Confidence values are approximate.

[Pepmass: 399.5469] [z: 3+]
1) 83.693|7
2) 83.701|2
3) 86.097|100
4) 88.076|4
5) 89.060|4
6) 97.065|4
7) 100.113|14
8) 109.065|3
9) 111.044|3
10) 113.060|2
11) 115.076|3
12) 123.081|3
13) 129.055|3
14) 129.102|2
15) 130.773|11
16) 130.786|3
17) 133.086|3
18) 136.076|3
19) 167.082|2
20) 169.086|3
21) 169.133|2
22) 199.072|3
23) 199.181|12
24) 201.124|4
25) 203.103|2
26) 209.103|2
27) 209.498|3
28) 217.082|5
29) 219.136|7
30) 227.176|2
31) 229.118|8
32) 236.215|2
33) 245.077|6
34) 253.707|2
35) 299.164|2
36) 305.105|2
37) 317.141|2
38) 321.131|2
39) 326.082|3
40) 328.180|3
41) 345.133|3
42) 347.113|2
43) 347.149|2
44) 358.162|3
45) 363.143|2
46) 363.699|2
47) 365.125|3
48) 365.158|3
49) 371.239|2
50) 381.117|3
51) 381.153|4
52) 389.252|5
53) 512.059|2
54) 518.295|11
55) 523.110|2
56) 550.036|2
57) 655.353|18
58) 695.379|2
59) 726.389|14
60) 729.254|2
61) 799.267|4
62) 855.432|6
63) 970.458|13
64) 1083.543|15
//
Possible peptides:
* ILDEAHERTL (prob. 0.85)
* ILDEAHERTI (prob. 0.10)
These differ only by I and L, which have the same mass.
Theoretical neutral mass: 1195.6197 Da
Mass error: -0.7 ppm
Intensity explained: 61%
Cleavages seen: 7 of 9
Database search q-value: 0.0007
Observed mass: 1195.619 Da
Order taken from the database: R8-L10
Ion assignments under the best match: 86.10 immonium L/I | 199.18 a2 | 201.12 LD-CO internal | 209.10 AH internal | 217.08 DE-CO internal | 227.18 b2 | 229.12 LD internal | 245.08 DE internal | 328.18 y5(2+) | 358.16 LDE internal | 363.70 y6(2+) | 371.24 y3-H2O | 389.25 y3 | 518.30 y4 | 655.35 y5 | 726.39 y6 | 855.43 y7 | 970.46 y8 | 1083.54 y9

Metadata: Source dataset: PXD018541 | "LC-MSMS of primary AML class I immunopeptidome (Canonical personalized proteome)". The sample originates from Homo sapiens. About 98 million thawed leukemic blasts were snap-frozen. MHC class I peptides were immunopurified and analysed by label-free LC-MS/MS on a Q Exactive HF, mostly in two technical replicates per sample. No protease digestion was performed before the peptides were measured. The data come from Q Exactive HF.